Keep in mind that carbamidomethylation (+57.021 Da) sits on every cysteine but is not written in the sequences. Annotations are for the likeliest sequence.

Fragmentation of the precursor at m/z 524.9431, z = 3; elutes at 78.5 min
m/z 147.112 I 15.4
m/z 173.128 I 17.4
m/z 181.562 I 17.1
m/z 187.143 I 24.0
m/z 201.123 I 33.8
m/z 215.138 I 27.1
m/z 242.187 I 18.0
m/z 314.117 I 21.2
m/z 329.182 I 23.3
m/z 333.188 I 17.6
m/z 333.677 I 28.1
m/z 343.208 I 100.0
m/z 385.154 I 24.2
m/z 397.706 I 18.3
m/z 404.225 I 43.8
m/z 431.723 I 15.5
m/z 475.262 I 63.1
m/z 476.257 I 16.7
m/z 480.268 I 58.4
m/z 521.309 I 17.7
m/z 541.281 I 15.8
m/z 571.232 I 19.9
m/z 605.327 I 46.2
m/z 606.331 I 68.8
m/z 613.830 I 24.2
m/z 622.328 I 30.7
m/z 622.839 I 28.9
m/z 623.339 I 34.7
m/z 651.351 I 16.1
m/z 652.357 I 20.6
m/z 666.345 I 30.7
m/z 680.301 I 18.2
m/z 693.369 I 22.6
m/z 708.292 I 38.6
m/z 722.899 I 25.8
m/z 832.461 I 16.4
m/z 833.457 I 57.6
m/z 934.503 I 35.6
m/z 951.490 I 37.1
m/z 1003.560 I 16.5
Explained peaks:
y5 475.26
y4 404.23
b9 951.49
y6 622.33
int VTQ 329.18
y7 693.37
y3 333.19
b6 651.35
b8-18^2 431.72
Peptide: SVVHEVTQAFAAASR
Confidence: good
Modifications: none | Intensity explained: 22% | Backbone bonds with an ion: 6 of 14 | Protein match: Required for excision 1-B domain-containing protein (Rex1bd, Q9CYZ6) | Order taken from the database: S1-V6, T7-Q8, A13-R15

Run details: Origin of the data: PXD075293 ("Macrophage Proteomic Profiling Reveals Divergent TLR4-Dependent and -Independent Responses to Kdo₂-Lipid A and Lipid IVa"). In terms of species, the sample is from Mus musculus. enzyme=trypsin. The measurements used LTQ Orbitrap Elite as the mass spectrometer and HCD for fragmentation.